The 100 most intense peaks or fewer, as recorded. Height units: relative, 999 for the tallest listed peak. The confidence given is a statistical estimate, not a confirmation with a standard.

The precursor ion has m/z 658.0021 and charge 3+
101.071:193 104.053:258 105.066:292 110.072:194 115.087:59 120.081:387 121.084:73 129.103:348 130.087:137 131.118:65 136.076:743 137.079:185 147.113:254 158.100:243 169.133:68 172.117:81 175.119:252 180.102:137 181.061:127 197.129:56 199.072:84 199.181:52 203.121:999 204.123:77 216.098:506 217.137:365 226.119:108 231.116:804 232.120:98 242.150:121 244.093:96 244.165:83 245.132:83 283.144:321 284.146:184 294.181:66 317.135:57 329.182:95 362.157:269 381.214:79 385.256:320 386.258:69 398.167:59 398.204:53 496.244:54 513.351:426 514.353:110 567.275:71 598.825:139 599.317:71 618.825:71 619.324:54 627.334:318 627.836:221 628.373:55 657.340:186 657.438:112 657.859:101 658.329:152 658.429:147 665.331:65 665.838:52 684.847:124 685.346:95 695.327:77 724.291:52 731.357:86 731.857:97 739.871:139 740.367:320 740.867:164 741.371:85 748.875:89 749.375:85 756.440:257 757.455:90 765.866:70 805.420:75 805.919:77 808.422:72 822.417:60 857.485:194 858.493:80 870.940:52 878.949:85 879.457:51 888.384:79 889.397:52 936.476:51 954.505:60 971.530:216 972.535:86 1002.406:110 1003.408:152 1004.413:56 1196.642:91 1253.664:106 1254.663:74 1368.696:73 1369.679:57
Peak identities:
101.071 → imm(Q)
110.072 → imm(H)
120.081 → imm(F)
121.084 → imm(F) 13C
129.103 → y1-18
130.087 → y1-17
147.113 → y1
199.072 → b2-17
216.098 → b2
294.181 → y2
329.182 → b3
381.214 → y3
496.244 → y4
567.275 → y5
665.331 → y11(2+)
665.838 → y11(2+) 13C
695.327 → y6
765.866 → y13(2+)
808.422 → y7
822.417 → y14(2+)
878.949 → y15(2+)
879.457 → y15(2+) 13C
936.476 → y8
Top candidate: SQLLSNHQQQLQADSFK (confidence 0.99)
Mods: none
Monoisotopic mass: 1970.9810 Da
Error: +1.8 ppm
Share of listed intensity explained: 20%
Protein match: Zinc finger protein 608 (ZNF608, Q9ULD9)
Position in protein: 1183-1199
Protein's organism: Homo sapiens
Probable co-eluting peptide: MVMIQDGPQNTGADKPLR/3 at m/z 657.66, with y1 175.119, b2 231.116, b3 362.157, y3 385.256, y4 513.351, y5 628.373, y7 756.440, y8 857.485, y9 971.530, y11 1196.642, y12 1253.664, y13 1368.696

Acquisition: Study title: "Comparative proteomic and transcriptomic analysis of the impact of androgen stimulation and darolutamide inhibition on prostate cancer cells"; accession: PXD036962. Sample origin: Homo sapiens. The sample: strain: VCaP; material: prostate cancer cell line. enzyme=trypsin. Spectra were recorded on Q Exactive Plus using HCD fragmentation.